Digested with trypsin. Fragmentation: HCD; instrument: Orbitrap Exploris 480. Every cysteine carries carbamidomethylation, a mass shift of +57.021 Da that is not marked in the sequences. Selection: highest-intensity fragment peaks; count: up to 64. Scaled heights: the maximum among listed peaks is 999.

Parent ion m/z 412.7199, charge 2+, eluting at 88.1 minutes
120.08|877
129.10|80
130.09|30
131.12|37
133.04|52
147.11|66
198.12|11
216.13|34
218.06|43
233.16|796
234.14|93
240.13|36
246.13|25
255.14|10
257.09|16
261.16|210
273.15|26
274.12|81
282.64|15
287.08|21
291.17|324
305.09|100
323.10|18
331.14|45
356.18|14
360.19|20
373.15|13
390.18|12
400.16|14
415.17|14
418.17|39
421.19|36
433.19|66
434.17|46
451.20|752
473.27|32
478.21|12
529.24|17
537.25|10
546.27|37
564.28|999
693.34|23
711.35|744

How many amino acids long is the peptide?
It has 7 residues.

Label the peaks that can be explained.
147.11: y1 +K, 234.14: y2 +S, 291.17: y3 +G, 451.20: y4 +C, 564.28: y5 +I, 282.64: y5^2, 711.35: y6 +F, 356.18: y6^2, 261.16: b2 +LF, 129.10: y1-H2O, 130.09: y1-NH3, 216.13: y2-H2O, 273.15: y3-H2O, 433.19: y4-H2O, 434.17: y4-NH3, 546.27: y5-H2O, 693.34: y6-H2O, 233.16: a2, 218.06: int. CG, 246.13: int. IC-CO, 274.12: int. IC, 287.08: int. CGS-H2O, 305.09: int. CGS, 331.14: int. ICG, 418.17: int. ICGS, 421.19: int. FIC, 478.21: int. FICG, 120.08: immonium F, 133.04: immonium C(cam)

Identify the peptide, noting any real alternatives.
LFICGSK
Confidence: firm

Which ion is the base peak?
Identity of m/z 564.28: y5 - the last 5 residues (ICGSK), charge 1+.

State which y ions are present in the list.
y1, y2, y3, y4, y5 and y6.